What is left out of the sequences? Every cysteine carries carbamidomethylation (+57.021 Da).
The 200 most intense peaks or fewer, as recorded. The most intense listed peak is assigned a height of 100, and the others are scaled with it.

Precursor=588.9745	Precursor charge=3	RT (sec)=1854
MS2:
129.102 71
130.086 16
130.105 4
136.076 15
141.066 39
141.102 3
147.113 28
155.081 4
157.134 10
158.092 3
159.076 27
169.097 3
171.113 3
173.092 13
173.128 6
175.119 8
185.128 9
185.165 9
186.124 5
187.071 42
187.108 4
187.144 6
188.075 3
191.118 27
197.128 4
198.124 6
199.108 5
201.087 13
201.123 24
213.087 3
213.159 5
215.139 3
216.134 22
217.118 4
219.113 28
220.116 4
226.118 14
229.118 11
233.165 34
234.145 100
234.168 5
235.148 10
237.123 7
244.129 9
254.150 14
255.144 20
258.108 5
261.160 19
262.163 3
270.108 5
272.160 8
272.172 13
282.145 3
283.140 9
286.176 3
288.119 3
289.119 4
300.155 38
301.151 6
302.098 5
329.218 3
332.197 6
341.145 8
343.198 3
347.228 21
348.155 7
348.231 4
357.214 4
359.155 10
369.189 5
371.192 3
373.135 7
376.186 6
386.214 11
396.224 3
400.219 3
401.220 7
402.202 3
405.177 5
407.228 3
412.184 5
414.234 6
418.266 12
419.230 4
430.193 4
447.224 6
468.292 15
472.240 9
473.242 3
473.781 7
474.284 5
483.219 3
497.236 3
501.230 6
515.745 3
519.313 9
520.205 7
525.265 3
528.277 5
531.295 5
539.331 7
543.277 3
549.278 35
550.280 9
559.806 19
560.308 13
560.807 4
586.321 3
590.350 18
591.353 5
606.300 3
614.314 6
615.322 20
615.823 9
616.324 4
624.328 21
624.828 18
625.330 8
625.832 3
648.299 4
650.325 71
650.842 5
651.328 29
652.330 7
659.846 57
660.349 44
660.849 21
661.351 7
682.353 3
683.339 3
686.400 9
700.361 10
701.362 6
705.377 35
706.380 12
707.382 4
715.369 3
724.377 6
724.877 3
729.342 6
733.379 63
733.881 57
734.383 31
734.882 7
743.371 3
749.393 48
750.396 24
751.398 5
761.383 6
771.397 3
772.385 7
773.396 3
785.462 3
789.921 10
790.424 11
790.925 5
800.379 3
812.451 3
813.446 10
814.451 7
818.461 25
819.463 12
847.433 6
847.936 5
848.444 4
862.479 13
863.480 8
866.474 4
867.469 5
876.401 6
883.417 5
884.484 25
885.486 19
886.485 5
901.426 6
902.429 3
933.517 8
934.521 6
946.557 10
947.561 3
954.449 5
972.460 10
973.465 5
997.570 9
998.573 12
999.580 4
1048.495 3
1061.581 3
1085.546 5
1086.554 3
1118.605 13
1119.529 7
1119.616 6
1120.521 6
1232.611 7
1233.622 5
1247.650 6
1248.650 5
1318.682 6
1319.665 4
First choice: ADIFAEGDKIDATAISK
Confidence in the match: high, 99%
Chemical formula: C77H125N19O28
Mass error: +4.3 ppm
Explained intensity: 61%
From protein: Large ribosomal subunit protein uL3 (rplC, C7GD05)
Residues: 115-131
Taxon: Roseburia intestinalis
Neutral mass: 1763.902 Da
Order not fixed by the main ion series: D11-A12
Fragment annotation: y1-H2O at 129.102, y1-NH3 at 130.086, y1-H2O iso1 at 130.105, y1 at 147.113, int. AT-H2O at 155.081, int. AI-CO at 157.134, a2 at 159.076, int. AT at 173.092, int. AI at 185.128, b2 at 187.071, b2 iso1 at 188.075, int. FA-CO at 191.118, int. AE at 201.087, y4-NH3 2+ at 201.123, y2-H2O at 216.134, y2-NH3 at 217.118, int. FA at 219.113, int. FA iso1 at 220.116, int. DI at 229.118, int. IF-CO at 233.165, y2 at 234.145, int. IF-CO iso1 at 234.168, y2 iso1 at 235.148, int. DK at 244.129, int. AEG at 258.108, int. IF at 261.160, int. IF iso1 at 262.163, int. DAT-H2O at 270.108, a3 at 272.160, b3-H2O at 282.145, int. TAI at 286.176, int. DAT at 288.119, b3 at 300.155, int. GDK at 301.151, int. EGD at 302.098, y3-H2O at 329.218, int. IFA at 332.197, y3 at 347.228, int. FAE at 348.155, y3 iso1 at 348.231, int. DKI at 357.214, int. DATA at 359.155, int. AEGD at 373.135, int. DIF at 376.186, y8-NH3 2+ at 401.220, int. FAEG at 405.177, int. GDKI at 414.234, y4 at 418.266, a4 at 419.230, int. EGDK at 430.193, b4 at 447.224, int. DKID at 472.240, int. DKID iso1 at 473.242, y9 2+ at 473.781, y9 2+ iso1 at 474.284, y5 at 519.313, y10 2+ at 531.295, y11 2+ at 559.806, y11 2+ iso1 at 560.308, y11 2+ iso2 at 560.807, y12-H2O 2+ at 615.322, y12-H2O 2+ iso1 at 615.823, y12-H2O 2+ iso2 at 616.324, y12 2+ at 624.328, y12 2+ iso1 at 624.828, y12 2+ iso2 at 625.330, y12 2+ iso3 at 625.832, y13-H2O 2+ at 650.842, y13 2+ at 659.846, y13 2+ iso1 at 660.349, y13 2+ iso2 at 660.849, y13 2+ iso3 at 661.351, y7 at 705.377, y7 iso1 at 706.380, y7 iso2 at 707.382, y14-H2O 2+ at 724.377, y14-H2O 2+ iso1 at 724.877, y14 2+ at 733.379, y14 2+ iso1 at 733.881, y14 2+ iso2 at 734.383, y14 2+ iso3 at 734.882, y15 2+ at 789.921, y15 2+ iso1 at 790.424, y15 2+ iso2 at 790.925, y8 at 818.461, y8 iso1 at 819.463, y16 2+ at 847.433, y16 2+ iso1 at 847.936, y16 2+ iso2 at 848.444, y9 at 946.557, y9 iso1 at 947.561, y10 at 1061.581, y11 at 1118.605, y11 iso1 at 1119.616, y12 at 1247.650, y12 iso1 at 1248.650, y13 at 1318.682

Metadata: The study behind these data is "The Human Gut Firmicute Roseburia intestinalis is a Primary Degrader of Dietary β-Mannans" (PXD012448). Species of origin: Roseburia intestinalis L1-82. Sample details: strain: L1-82; genome: PRJNA30005; medium: YCFA with 0.5% acetylated galactoglucomannan; time: mid-exponential phase. Digested with trypsin. Setup: Q Exactive, HCD.